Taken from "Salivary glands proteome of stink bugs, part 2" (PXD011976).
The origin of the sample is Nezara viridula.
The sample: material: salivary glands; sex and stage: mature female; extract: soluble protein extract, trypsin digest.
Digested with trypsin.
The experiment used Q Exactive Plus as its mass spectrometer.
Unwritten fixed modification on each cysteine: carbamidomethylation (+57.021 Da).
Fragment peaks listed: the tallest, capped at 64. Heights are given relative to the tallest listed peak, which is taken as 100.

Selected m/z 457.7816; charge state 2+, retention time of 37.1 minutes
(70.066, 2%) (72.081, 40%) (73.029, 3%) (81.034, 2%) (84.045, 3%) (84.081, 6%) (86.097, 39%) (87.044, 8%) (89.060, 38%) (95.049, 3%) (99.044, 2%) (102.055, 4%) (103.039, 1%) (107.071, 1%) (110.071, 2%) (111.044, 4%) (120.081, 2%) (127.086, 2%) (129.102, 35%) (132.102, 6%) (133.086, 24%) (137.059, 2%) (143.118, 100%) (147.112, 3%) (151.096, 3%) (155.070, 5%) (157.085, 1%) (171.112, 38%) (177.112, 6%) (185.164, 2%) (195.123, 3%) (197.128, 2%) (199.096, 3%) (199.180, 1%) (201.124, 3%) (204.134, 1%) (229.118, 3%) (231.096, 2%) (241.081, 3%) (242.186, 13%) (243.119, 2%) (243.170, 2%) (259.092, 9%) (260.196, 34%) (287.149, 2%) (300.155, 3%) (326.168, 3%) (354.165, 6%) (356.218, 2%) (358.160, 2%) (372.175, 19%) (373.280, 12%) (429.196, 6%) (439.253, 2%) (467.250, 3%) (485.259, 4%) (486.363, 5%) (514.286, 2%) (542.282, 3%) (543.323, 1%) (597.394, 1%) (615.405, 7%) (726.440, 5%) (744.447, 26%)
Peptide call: AVEEIIKL - almost certain, 99%
Modified residues: none; Theoretical neutral mass: 913.5484 Da; Cleavages seen: 6 of 7; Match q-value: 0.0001; Neutral mass: 913.549 Da
Ions assigned: 72.081 = imm V, 84.045 = imm E-H2O, 84.081 = imm K-NH3, 86.097 = imm L/I, 102.055 = imm E, 132.102 = y1, 143.118 = a2, 171.112 = b2, 201.124 = VE-CO internal, 229.118 = VE internal, 231.096 = EE-CO internal, 241.081 = EE-H2O internal, 242.186 = y2-H2O, 243.170 = y2-NH3, 259.092 = EE internal, 260.196 = y2, 300.155 = b3, 354.165 = EEI-H2O internal, 356.218 = EII internal, 358.160 = VEE internal, 372.175 = EEI internal, 373.280 = y3, 429.196 = b4, 485.259 = EEII internal, 486.363 = y4, 514.286 = a5, 542.282 = b5, 597.394 = y5-H2O, 615.405 = y5, 726.440 = y6-H2O, 744.447 = y6